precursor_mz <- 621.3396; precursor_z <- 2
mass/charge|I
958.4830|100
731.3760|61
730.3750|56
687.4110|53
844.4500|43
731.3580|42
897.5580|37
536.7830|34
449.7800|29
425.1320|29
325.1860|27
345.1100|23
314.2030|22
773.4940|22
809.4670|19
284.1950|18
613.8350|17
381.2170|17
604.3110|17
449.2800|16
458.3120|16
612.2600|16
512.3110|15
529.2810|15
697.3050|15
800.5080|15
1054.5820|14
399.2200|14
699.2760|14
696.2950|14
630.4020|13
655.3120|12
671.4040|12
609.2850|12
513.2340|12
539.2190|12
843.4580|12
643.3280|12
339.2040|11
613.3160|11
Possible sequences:
  GIIDISNGDLPK [very likely, 90%]
Mods: none
Monoisotopic mass: 1240.6663 Da
Explained intensity: 24%
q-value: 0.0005
Order not shown by the fragments: G1-I3, S6-K12
What each peak is: 958.48 [y9], 730.38 [y7], 284.20 [b3], 381.22 [b4-H2O], 512.31 [b5], 399.22 [b4], 843.46 [y8]

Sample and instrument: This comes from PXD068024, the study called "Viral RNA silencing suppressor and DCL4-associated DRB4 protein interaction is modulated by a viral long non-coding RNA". Species sampled: Nicotiana benthamiana. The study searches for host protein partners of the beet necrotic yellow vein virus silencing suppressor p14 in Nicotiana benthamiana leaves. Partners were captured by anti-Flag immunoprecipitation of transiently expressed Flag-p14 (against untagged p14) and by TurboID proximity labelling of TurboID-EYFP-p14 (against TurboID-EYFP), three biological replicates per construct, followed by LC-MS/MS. Conditions of this sample: material: leaf; treatment: TurboID-EYFP-p14 (bait); extract: streptavidin enrichment of biotinylated proteins; dose: 200 µM biotin; time: 40 h post-infiltration plus 6 h biotin; method: timsTOF Pro 2, DDA. The proteins were cleaved with trypsin.